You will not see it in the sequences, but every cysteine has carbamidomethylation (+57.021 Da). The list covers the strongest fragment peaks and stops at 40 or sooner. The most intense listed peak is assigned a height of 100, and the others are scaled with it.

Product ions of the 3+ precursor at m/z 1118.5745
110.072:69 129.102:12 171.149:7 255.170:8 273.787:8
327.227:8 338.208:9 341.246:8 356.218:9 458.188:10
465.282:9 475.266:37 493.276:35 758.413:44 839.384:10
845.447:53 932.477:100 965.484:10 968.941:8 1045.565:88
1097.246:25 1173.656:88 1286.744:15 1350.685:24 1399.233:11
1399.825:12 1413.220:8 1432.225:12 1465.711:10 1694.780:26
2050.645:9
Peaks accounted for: 758.41 y7+, 845.45 y8+, 932.48 y9+, 1045.57 y10+, 1173.66 y11+, 1286.74 y12+, 1399.83 y13+, 255.17 b2+, 356.22 b3+, 493.28 b4+, 965.48 b8+, 1350.69 b12+, 1465.71 b13+, 1694.78 b15+, 338.21 b3-H2O+, 475.27 b4-H2O+, 839.38 b15-NH3++, 968.94 b17-H2O++, 465.28 a4+, 1097.25 prec-CH4SO+++, 458.19 int LDND, 110.07 immonium H
Shortlist:
* [Formyl]-IITHPNFNGNTLDNDIM[Oxidation]LIKLSSPATLNSR | weak, 40%
Precursor neutral mass: 3352.702 Da

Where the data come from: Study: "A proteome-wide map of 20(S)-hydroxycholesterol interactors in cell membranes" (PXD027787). The sample was sourced from Mus musculus. Sample details: strain: NIH3T3; material: cell lysate; extract: biotinylated 20(S)-hydroxycholesterol probe pulldown. For digestion, trypsin was used. MS/MS fragmentation: HCD.